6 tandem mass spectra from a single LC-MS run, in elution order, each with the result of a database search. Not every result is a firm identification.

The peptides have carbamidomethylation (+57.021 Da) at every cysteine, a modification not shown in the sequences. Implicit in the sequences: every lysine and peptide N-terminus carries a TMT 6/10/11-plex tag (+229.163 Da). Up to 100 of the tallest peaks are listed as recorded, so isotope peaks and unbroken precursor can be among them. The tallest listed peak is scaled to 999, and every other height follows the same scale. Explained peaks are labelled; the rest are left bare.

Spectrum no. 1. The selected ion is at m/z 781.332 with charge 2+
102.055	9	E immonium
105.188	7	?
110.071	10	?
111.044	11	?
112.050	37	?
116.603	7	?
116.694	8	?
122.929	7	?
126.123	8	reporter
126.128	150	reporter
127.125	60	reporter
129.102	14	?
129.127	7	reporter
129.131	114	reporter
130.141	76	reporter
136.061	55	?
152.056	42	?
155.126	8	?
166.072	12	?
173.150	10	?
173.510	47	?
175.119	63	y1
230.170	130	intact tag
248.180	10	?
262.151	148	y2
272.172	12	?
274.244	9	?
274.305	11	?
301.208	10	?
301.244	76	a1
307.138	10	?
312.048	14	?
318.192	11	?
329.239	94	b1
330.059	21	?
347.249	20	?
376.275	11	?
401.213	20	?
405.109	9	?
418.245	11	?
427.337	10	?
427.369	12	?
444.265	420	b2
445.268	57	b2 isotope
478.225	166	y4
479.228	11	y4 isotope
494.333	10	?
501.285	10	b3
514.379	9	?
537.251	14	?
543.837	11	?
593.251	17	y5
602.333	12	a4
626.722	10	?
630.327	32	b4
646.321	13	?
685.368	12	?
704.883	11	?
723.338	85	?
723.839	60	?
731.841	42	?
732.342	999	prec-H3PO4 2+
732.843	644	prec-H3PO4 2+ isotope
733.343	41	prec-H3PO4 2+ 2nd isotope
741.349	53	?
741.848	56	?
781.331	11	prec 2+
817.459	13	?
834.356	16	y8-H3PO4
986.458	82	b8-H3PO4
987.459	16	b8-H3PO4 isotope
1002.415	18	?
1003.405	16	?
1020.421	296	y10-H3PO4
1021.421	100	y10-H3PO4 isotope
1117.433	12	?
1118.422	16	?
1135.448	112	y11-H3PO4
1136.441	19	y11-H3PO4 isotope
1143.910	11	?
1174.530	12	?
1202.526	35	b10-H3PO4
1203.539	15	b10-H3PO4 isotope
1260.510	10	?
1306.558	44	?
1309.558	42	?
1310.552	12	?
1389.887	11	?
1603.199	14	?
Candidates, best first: {"VDGETAS(+79.97)DSESR": "50%", "VDGET(+79.97)ASDSESR": "45%"}
Localization is not certain.

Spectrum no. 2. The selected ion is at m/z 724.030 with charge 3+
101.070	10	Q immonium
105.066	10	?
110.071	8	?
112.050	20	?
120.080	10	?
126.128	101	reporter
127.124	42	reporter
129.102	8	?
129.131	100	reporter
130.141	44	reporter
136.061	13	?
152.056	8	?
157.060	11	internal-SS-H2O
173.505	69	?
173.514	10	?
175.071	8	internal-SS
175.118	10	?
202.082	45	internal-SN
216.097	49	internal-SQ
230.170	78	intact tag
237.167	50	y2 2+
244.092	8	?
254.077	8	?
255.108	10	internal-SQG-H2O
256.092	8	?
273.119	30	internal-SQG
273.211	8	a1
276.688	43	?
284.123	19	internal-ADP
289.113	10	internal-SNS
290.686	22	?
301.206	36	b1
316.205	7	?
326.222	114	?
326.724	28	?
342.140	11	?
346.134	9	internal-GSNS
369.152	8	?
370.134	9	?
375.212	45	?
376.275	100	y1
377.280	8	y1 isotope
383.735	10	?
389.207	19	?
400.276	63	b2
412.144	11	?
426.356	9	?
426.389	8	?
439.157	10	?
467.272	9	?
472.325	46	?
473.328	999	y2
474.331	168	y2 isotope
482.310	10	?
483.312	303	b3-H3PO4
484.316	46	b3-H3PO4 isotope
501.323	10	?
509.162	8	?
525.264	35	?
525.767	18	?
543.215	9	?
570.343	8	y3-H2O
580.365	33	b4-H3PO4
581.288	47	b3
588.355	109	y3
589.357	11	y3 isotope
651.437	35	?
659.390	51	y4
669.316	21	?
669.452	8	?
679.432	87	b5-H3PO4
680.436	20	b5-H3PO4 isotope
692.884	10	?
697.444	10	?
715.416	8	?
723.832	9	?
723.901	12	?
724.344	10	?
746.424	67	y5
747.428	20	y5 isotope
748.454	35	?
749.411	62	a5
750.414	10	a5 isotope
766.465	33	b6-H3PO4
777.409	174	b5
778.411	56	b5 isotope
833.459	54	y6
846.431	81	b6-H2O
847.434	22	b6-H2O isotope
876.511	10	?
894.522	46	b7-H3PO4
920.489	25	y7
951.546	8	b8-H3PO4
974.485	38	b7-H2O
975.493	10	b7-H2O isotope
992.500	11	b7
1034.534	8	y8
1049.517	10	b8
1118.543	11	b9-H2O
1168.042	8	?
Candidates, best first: {"AVT(+79.97)PVSQGSNSSSADPK": "99%"}

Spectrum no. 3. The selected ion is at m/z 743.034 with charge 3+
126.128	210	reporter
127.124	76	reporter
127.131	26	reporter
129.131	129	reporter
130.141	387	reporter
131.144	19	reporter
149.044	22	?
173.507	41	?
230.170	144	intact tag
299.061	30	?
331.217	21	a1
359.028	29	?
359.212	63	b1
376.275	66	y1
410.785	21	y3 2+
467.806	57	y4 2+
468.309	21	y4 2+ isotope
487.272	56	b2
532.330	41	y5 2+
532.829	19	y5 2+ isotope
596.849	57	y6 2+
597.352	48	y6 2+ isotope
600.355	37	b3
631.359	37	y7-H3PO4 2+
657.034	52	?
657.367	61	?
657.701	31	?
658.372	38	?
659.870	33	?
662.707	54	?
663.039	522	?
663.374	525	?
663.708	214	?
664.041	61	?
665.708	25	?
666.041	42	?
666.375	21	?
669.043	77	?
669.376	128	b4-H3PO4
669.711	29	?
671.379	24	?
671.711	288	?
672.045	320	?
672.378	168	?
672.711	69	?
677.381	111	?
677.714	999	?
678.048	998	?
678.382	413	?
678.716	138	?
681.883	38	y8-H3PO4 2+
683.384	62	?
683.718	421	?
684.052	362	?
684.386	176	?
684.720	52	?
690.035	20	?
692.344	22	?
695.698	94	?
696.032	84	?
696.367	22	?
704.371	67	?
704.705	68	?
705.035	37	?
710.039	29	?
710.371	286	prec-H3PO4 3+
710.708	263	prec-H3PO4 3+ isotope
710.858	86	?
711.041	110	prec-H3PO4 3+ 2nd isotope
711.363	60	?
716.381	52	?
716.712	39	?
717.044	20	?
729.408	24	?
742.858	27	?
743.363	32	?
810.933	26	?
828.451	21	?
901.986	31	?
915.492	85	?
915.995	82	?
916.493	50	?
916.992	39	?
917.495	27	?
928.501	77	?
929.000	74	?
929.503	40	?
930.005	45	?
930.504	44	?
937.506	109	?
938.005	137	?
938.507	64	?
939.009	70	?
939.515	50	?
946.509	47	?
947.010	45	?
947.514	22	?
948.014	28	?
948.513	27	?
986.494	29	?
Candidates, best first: {"EQLS(+79.97)TS(+79.97)EENSKK": "98%"}

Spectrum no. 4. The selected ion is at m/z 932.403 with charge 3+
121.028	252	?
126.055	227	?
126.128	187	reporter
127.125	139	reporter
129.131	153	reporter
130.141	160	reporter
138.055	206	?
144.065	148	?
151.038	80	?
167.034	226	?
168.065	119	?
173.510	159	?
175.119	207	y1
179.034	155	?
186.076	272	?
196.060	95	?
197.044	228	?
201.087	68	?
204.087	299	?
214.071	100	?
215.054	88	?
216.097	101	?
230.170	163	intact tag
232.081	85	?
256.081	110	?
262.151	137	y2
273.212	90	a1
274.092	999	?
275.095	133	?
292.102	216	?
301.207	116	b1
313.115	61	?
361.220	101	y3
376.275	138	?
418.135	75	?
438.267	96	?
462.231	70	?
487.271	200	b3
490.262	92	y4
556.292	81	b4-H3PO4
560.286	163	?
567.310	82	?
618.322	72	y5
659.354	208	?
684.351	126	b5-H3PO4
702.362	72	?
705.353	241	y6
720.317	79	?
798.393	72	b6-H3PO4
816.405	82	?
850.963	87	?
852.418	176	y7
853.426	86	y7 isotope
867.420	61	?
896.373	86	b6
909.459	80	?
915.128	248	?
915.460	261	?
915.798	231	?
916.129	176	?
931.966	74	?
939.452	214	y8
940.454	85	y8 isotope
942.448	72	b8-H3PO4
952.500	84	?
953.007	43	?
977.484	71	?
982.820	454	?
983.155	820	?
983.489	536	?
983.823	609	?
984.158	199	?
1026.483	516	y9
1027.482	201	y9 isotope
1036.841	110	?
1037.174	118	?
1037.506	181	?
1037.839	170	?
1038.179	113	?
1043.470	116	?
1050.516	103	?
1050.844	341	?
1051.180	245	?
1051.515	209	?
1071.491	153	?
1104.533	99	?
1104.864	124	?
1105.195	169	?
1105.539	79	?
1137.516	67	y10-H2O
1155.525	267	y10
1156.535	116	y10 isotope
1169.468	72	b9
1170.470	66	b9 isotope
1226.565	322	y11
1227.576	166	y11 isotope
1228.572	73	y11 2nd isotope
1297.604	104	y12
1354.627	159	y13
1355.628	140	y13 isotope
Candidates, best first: {"AADS(+79.97)QNSGEGNTGAAESSFSQEVSR": "85%", "AADSQNS(+79.97)GEGNTGAAESSFSQEVSR": "15%"}
Localization is not certain.

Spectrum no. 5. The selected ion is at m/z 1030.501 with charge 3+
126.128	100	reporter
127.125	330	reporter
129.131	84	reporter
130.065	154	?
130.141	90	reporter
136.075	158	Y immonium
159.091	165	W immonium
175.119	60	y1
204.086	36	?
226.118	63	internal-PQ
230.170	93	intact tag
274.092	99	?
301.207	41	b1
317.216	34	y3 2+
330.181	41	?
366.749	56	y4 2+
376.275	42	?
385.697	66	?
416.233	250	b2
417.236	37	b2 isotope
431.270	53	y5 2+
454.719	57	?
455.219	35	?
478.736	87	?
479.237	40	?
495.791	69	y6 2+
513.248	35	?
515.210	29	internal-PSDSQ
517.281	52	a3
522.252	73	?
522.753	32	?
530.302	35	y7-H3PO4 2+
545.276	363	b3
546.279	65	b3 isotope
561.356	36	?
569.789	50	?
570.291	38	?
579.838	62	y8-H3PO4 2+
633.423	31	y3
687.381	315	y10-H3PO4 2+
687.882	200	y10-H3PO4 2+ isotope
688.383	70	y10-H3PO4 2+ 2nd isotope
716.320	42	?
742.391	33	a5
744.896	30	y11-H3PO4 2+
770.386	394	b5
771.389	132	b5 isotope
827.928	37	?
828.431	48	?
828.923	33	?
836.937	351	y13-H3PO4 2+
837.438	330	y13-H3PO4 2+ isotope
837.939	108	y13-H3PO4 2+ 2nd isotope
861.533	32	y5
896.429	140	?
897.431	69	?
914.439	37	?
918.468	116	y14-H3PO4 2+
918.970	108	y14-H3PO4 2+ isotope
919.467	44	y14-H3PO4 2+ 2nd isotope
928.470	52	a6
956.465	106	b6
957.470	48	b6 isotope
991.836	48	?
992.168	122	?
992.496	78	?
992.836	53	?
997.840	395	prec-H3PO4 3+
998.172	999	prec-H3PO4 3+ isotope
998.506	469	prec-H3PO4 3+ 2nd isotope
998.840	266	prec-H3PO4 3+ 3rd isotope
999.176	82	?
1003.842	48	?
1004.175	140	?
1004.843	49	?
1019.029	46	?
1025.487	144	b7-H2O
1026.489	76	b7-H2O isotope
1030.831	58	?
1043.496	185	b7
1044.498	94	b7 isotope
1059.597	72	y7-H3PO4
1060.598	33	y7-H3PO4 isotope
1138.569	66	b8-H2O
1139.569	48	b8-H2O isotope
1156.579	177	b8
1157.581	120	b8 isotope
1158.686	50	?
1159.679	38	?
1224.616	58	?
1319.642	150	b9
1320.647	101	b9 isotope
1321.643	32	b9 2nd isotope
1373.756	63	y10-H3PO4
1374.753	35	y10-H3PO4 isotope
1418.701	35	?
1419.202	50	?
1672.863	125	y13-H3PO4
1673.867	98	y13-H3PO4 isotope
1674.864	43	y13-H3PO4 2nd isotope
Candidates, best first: {"ADEPQWSLYPSDSQVS(+79.97)EEVKTR": "99%"}

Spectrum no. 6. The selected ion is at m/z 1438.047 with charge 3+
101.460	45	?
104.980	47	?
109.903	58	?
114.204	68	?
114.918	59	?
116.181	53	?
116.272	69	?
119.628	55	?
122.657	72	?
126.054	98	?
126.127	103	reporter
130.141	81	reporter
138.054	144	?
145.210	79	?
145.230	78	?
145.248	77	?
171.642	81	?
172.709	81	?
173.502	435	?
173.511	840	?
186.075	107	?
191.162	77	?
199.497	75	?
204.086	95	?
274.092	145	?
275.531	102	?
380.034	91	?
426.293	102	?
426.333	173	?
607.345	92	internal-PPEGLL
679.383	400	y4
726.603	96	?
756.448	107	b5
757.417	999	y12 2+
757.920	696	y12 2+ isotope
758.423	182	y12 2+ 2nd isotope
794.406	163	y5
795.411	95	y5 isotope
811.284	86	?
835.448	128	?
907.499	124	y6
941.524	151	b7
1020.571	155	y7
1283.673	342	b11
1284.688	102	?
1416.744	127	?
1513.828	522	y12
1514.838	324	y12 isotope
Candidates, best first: {"IVEGQGQGADVGPSADEVNNNTCSAVPPEGLLLDSSEK": "60%"}

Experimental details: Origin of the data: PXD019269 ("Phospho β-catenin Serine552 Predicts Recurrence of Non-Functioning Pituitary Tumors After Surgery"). The sample derives from Homo sapiens. Experimental condition: material: pituitary tumour tissue; clinical group: non-functioning pituitary tumour; extract: TiO2 phosphopeptide enrichment; tmt channels: non-invasive/non-recurrent (126), invasive (127, 129), recurrent (130); fraction: bRPLC fraction 10. Proteolysis: trypsin. Instrument = LTQ Orbitrap; fragmentation = HCD.